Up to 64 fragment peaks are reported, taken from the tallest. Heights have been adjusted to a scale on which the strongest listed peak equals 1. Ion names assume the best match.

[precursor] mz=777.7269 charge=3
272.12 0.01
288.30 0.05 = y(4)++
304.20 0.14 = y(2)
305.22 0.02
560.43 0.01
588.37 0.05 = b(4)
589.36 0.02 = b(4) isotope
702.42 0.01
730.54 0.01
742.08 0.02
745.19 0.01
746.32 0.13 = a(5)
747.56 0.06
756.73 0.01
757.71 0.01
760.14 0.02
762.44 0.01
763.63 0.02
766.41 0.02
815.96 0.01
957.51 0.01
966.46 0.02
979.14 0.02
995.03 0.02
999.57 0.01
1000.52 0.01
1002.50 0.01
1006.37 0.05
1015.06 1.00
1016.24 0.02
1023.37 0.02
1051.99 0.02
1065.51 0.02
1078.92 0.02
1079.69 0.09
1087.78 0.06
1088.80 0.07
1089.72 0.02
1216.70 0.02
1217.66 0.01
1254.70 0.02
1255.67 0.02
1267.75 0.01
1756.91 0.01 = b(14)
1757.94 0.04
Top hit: [+229.1629]-GGPFWPQVTLNSQDRDER
Assignment confidence: probable, 90%
Other possibilities: none in contention
Modified residues: a TMT 6/10/11-plex tag on the N-terminus
Formula: C99[13C]4H156N29[15N]O32
Calculated monoisotopic mass: 2330.1606 Da
Mass error: -0.8 ppm
Intensity explained: 18%
Cleavages seen: 3 of 17
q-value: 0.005
Protein: PH and SEC7 domain-containing protein 4 (PSD4, Q8NDX1)
Species: Homo sapiens
Neutral mass: 2330.159 Da
Order not shown by the fragments: G1-F4, W5-D14, R15-D16, E17-R18

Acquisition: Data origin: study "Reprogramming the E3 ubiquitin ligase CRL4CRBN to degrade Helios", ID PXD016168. organism=Homo sapiens. Sample conditions: run type: fraction series; strain: Jurkat; material: cells; health: T-cell acute lymphoblastic leukemia cell line; time: 4 hours; tmt channels: vehicle (DMSO) x3, ALV1 1 µM, ALV2 1 µM; fraction: 21. Cleaved with trypsin. Data were collected with CID fragmentation on Orbitrap Fusion Lumos. MS2 resolution: low (0.5 m/z tolerance).